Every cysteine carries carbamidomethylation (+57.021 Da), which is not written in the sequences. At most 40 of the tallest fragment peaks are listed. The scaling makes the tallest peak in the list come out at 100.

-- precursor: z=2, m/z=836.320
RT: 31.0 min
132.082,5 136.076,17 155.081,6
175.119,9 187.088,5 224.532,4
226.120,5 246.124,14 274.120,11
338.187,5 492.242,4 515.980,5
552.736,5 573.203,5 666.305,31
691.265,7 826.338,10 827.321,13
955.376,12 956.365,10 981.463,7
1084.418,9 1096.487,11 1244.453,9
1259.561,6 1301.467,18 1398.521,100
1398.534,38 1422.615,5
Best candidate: SWPGCQ(+0.98)ECPACYR 99%
Monoisotopic mass: 1670.6276 Da; Bond coverage: 9 of 12; From protein: Laminin subunit gamma-1 (LAMC1, P11047); Taxon: Homo sapiens; Observed mass: 1670.625 Da; Residues whose order the peaks leave open: S1-W2, P9-C11
Explained peaks:
1398.521 → y11
666.305 → y5
1301.467 → y10
136.076 → immonium Y
246.124 → a2
827.321 → p-H2O++
955.376 → y7
274.120 → b2
826.338 → y6
1244.453 → y9
1084.418 → y8
175.119 → y1
155.081 → int PG
338.187 → y2

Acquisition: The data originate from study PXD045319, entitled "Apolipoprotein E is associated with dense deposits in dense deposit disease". The sample is from Homo sapiens. FFPE kidney sections; glomeruli laser-microdissected, heat-extracted in Tris/zwittergent, reduced (TCEP), alkylated, trypsin/LysC digested; nanoLC C18 80-min gradient, DDA on Orbitrap Exploris 480 or Q Exactive HF. Sample conditions: material: laser-microdissected glomeruli (FFPE kidney biopsy). Proteins were digested with trypsin.